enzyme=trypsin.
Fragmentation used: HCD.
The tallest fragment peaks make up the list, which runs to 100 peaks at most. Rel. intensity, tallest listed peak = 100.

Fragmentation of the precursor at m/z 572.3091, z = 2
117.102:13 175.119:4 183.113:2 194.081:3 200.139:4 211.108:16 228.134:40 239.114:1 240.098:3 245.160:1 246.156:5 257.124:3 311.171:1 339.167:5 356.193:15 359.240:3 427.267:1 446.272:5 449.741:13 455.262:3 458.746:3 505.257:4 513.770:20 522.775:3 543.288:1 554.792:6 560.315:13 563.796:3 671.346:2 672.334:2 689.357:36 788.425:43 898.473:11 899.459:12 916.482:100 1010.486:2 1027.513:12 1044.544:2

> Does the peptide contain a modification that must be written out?
Modifications to report: none.

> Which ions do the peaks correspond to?
175.119,y1
200.139,a2
211.108,b2-NH3
228.134,b2
246.156,y2
257.124,internal QQ
339.167,b3-NH3
356.193,b3
359.240,y3
427.267,a4
446.272,y4
449.741,y8-H2O++
455.262,b4
458.746,y8++
513.770,y9-H2O++
522.775,y9++
543.288,y5-NH3
560.315,y5
563.796,prec-NH3++
671.346,y6-H2O
672.334,y6-NH3
689.357,y6
788.425,y7
899.459,y8-NH3
916.482,y8
1027.513,y9-NH3
1044.544,y9

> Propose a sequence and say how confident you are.
VQQVENSIAR
How sure: near certain, 99%